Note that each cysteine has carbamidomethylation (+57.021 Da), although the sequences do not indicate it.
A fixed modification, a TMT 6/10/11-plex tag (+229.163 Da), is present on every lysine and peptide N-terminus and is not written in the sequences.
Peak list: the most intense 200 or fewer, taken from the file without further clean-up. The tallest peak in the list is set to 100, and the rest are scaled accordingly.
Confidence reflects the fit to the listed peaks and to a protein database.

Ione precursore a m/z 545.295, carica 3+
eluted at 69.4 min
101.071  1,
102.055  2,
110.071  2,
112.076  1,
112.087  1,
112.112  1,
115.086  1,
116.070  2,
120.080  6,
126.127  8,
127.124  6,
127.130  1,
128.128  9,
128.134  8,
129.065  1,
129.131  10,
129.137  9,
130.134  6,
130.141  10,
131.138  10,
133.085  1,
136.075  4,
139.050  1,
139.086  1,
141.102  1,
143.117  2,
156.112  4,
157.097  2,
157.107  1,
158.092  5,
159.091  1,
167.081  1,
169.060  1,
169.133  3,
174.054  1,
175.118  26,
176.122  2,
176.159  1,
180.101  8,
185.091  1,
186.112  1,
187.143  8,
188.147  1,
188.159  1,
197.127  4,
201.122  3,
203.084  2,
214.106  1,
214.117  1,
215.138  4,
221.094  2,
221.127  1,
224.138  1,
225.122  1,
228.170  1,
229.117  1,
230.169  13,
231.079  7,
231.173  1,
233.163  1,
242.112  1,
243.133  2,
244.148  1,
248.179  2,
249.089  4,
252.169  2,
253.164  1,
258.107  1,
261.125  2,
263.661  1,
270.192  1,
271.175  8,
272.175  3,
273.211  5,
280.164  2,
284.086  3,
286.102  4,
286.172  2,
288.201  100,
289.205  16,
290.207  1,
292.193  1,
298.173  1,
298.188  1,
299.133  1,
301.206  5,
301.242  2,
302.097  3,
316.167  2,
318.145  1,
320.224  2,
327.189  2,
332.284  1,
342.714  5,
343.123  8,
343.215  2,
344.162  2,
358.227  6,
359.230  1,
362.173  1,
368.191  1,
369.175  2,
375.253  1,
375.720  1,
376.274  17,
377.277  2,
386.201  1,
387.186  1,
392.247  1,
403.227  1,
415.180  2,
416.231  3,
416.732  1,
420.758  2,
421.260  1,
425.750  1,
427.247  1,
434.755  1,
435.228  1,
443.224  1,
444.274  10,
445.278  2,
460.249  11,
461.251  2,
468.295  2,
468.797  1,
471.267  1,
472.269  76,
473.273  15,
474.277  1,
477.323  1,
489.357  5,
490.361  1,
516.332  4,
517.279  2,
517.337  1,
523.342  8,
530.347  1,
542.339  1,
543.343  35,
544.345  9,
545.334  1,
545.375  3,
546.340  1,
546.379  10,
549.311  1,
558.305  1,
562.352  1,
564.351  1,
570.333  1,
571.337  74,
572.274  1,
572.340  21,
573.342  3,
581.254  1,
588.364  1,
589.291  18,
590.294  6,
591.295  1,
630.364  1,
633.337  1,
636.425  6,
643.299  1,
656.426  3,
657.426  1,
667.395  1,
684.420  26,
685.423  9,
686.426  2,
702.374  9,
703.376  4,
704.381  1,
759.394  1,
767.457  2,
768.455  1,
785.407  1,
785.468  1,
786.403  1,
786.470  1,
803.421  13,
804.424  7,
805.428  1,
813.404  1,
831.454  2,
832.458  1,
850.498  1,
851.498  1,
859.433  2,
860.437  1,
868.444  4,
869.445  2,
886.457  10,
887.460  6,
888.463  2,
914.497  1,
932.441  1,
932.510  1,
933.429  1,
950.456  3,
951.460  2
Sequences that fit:
* AGNVLM(ox)TLEGDIR (almost certain)
Molecular formula: C66[13C]4H121N18[15N]O23S
Matched intensity: 77%
Bonds covered: 12 of 12
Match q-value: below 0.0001
Protein: Serine/threonine-protein kinase 10 (Stk10, O55098)
Protein positions: 160-172
Matched peaks: 102.055 = E immonium, 112.087 = R-NH3 immonium, 126.127 = tag reporter, 127.124 = tag reporter, 127.130 = tag reporter, 128.128 = tag reporter, 128.134 = tag reporter, 129.131 = tag reporter, 129.137 = tag reporter, 130.134 = tag reporter, 130.141 = tag reporter, 131.138 = tag reporter, 157.107 = y1-H2O+, 158.092 = y1-NH3+, 175.118 = y1+, 176.122 = y1+ 13C, 187.143 = internal TL-CO, 188.147 = internal TL-CO 13C, 197.127 = internal TL-H2O, 201.122 = internal DI-CO, 214.117 = internal NV, 215.138 = internal TL, 221.094 = internal M(ox)T-CO, 225.122 = internal LE-H2O, 229.117 = internal DI, 230.169 = tag ion, 231.079 = internal M(ox)T-H2O, 231.173 = tag ion 13C, 243.133 = internal LE, 249.089 = internal M(ox)T, 261.125 = internal LM(ox), 270.192 = y2-H2O+, 271.175 = y2-NH3+, 273.211 = a1+, 284.086 = internal EGD-H2O, 288.201 = y2+, 289.205 = y2+ 13C, 290.207 = y2+ 13C2, 301.206 = b1+, 302.097 = internal EGD, 344.162 = internal LM(ox)T-H2O, 358.227 = b2+, 359.230 = b2+ 13C, 362.173 = internal LM(ox)T, 386.201 = y3-NH3+, 403.227 = y3+, 415.180 = internal LEGD, 443.224 = y4-NH3+, 444.274 = a3+, 445.278 = a3+ 13C, 460.249 = y4+, 461.251 = y4+ 13C, 472.269 = b3+, 473.273 = b3+ 13C, 474.277 = b3+ 13C2, 543.343 = a4+, 544.345 = a4+ 13C, 571.337 = b4+, 572.340 = b4+ 13C, 573.342 = b4+ 13C2, 589.291 = y5+, 590.294 = y5+ 13C, 591.295 = y5+ 13C2, 656.426 = a5+, 657.426 = a5+ 13C, 667.395 = b5-NH3+, 684.420 = b5+, 685.423 = b5+ 13C, 686.426 = b5+ 13C2, 702.374 = y6+, 703.376 = y6+ 13C, 704.381 = y6+ 13C2, 767.457 = b6-CH4SO+, 768.455 = b6-CH4SO+ 13C, 785.407 = y7-H2O+, 803.421 = y7+, 804.424 = y7+ 13C, 805.428 = y7+ 13C2, 831.454 = b6+, 832.458 = b6+ 13C, 886.457 = y8-CH4SO+, 887.460 = y8-CH4SO+ 13C, 888.463 = y8-CH4SO+ 13C2, 914.497 = b7-H2O+, 932.441 = y8-H2O+, 932.510 = b7+, 933.429 = y8-NH3+, 950.456 = y8+, 951.460 = y8+ 13C

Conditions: Organism of origin: Mus musculus. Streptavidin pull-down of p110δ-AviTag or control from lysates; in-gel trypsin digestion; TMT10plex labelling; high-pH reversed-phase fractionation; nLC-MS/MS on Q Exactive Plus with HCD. Experimental condition: material: CD4+ T cell blasts; extract: streptavidin affinity purification; mixed: p110δ-AviTag vs control pull-down, unstimulated vs TCR-stimulated. Peptides were produced with trypsin as the protease. Acquired on Q Exactive Plus with HCD.